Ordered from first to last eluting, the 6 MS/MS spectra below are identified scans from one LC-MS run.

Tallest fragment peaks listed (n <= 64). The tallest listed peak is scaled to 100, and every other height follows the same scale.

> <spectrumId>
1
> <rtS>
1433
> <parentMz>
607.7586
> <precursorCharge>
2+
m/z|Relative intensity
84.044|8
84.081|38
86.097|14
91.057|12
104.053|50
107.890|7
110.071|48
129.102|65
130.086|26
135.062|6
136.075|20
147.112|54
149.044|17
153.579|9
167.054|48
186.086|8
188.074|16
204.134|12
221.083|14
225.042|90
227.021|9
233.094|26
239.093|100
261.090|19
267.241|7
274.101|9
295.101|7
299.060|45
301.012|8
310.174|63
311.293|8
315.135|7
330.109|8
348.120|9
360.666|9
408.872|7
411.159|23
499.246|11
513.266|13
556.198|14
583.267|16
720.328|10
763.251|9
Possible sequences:
1. MESFHSADYK 99%
PTMs: none | Formula: C53H75N13O18S | Residues whose order the peaks leave open: M1-E2, S6-D8
Labelled peaks:
y1-H2O 129.102
y2 310.174
y1 147.112
imm. M 104.053
imm. H 110.071
imm. K-NH3 84.081
a2 233.094
y1-NH3 130.086
internal HSAD 411.159
imm. Y 136.075
b2 261.090
y5 583.267
y6 720.328
y6^2 360.666
internal SAD 274.101
b3 348.120
b3-H2O 330.109
imm. E-H2O 84.044

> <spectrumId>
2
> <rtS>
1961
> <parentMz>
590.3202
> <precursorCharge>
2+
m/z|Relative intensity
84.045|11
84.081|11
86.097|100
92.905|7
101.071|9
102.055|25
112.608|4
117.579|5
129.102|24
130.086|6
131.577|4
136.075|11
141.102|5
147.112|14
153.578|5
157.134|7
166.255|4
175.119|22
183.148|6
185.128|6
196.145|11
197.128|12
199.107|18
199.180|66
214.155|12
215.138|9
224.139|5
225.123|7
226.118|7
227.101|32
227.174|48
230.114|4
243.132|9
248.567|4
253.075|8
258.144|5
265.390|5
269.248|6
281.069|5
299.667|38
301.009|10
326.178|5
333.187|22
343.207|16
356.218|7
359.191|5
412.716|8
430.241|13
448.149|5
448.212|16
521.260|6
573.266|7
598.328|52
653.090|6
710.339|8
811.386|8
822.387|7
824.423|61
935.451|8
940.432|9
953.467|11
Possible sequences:
1. LLEPEPASPAR 99%
PTMs: none | Formula: C52H86N14O17 | Residues whose order the peaks leave open: P4-E5, P6-A7, P9-A10
Labelled peaks:
imm. L/I 86.097
a2 199.180
y8 824.423
y6 598.328
b2 227.174
y6^2 299.667
internal EP 227.101
imm. E 102.055
y1 175.119
internal EP-CO 199.107
y3 343.207
y4 430.241
imm. E-H2O 84.045
y9 953.467
internal LE 243.132
internal LE-CO 215.138
y9-H2O 935.451
y7-NH3 710.339
y8^2 412.716
b3 356.218
internal LE-H2O 225.123
y3-NH3 326.178

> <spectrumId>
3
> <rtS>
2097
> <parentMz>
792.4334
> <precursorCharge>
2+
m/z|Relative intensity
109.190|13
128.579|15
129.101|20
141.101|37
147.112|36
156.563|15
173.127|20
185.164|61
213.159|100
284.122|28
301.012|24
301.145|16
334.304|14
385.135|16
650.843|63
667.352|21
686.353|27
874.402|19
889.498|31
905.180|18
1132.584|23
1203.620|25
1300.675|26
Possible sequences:
1. VLAPADQATEVDKVK 90%
PTMs: none | Formula: C69H118N18O24 | Residues whose order the peaks leave open: V1-L2, D6-Q7, A8-V14
Labelled peaks:
b2 213.159
y12^2 650.843
a2 185.164
y1 147.112
y8 889.498
internal PAD 284.122
y13^2 686.353
y12 1300.675
y11 1203.620
y10 1132.584
y1-H2O 129.101

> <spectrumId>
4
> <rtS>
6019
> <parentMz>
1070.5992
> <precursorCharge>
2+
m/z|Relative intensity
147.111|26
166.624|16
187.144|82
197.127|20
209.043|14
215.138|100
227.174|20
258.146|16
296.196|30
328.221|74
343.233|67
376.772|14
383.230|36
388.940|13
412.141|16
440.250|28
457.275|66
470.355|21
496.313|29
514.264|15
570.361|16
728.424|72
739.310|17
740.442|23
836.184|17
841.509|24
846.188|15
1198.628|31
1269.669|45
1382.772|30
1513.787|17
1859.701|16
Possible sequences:
1. TILISVMLANNEIGTINPVK 99%
PTMs: none | Formula: C95H166N24O29S | Residues whose order the peaks leave open: T1-I2, I4-V6, N10-E12, G14-T15, P18-V19
Labelled peaks:
b2 215.138
a2 187.144
b3 328.221
y7 728.424
y3 343.233
y4 457.275
y12 1269.669
y11 1198.628
y13 1382.772
y4-NH3 440.250
y1 147.111
y8 841.509
b7-H2O 740.442
b2-H2O 197.127
internal IL 227.174
y14 1513.787
y5 570.361

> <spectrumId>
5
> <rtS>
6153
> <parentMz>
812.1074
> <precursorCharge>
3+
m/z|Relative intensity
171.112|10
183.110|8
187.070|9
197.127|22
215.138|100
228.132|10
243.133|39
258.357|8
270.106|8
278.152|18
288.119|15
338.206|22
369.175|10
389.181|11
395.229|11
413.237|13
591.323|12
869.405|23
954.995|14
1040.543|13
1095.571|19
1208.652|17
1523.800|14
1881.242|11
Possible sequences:
1. EILGIGETVADKLLIYDALEMK 90%
PTMs: none | Formula: C110H184N24O35S | Residues whose order the peaks leave open: E1-I2, L3-G4, G6-K12, Y16-E20, M21-K22
Labelled peaks:
a2 215.138
b2 243.133
y7 869.405
b3-H2O 338.206
y9 1095.571
y2 278.152
y10 1208.652
internal GET 288.119
y17^2 954.995
b4 413.237
b4-H2O 395.229
y3-H2O 389.181
internal GIG 228.132
internal LG 171.112
internal GE 187.070
internal GET-H2O 270.106

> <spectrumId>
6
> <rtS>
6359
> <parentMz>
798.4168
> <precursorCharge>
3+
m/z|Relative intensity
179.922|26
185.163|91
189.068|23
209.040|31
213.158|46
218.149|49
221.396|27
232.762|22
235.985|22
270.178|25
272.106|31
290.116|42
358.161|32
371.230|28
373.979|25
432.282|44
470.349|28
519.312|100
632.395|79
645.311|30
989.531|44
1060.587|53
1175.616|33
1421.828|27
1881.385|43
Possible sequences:
1. VIGMTLWVSGTGMADELISTIAK 90%
PTMs: none | Formula: C106H177N25O33S2 | Residues whose order the peaks leave open: V1-I2, M4-M13, A14-L17, T20-I21, A22-K23
Labelled peaks:
y5 519.312
a2 185.163
y6 632.395
y10 1060.587
y2 218.149
b2 213.158
y4 432.282
internal GMT 290.116
internal DEL 358.161
internal GMT-H2O 272.106
b3 270.178
internal GM 189.068

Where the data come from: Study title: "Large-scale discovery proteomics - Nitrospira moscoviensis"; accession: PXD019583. Derived from Nitrospira moscoviensis. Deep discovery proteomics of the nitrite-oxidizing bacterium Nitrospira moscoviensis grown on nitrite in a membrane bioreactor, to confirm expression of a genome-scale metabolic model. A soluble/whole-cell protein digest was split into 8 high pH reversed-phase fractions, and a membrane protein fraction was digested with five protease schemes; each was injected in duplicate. Recorded for this sample: run type: fraction series; strain: M-1; genome: NZ_CP011801.1; material: cells; medium: NOB mineral salts medium with nitrite; setting: membrane bioreactor, steady state; extract: soluble protein fraction, high pH reversed-phase fractionated; fraction: high pH fraction 2. The proteins had been digested by trypsin. The experiment used Q Exactive as its mass spectrometer.